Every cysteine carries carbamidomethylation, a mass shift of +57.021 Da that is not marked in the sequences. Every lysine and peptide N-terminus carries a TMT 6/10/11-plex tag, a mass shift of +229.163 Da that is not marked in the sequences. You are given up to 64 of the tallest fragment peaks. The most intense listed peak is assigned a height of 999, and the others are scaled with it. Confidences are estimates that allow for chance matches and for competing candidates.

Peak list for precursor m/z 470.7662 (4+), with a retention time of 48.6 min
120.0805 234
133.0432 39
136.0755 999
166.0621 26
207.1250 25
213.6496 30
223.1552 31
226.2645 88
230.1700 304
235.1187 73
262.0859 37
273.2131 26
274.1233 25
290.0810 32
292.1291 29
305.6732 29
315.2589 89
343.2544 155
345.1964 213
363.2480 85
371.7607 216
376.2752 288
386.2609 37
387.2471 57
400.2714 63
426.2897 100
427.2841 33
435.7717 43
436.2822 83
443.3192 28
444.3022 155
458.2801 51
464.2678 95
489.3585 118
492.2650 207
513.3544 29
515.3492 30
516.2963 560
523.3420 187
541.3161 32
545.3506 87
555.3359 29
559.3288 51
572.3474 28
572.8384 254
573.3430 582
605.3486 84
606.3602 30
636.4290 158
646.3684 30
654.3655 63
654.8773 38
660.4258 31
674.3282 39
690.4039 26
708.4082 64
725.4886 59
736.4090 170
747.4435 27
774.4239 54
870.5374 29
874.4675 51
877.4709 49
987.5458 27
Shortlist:
1. DFIYQNPHIFK (prob. 99%)
Mods: only the fixed ones | Theoretical neutral mass: 1879.0398 Da | Backbone bonds with an ion: 8 of 10 | Protein match: Protein arginine N-methyltransferase 3 (PRMT3, O60678) | Protein positions: 245-255 | Taxon: Homo sapiens | Order not shown by the fragments: Y4-N6
What each peak is:
m/z 120.0805: immonium F
m/z 136.0755: immonium Y
m/z 230.1700: tag ion
m/z 345.1964: b1+
m/z 376.2752: y1+
m/z 387.2471: y4++
m/z 435.7717: y5++
m/z 464.2678: a2+
m/z 492.2650: b2+
m/z 523.3420: y2+
m/z 605.3486: b3+
m/z 636.4290: y3+
m/z 870.5374: y5+

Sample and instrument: The sample was taken from Homo sapiens. Cell pellets lysed in SDT buffer, FASP trypsin digestion, TMT 6-plex labelling, high-pH reverse-phase fractionation, nanoLC C18 separation, Orbitrap data-dependent top10 HCD acquisition in positive mode. Enzymatic digestion was performed using trypsin. The instrument was Orbitrap Fusion, and the fragmentation method was HCD.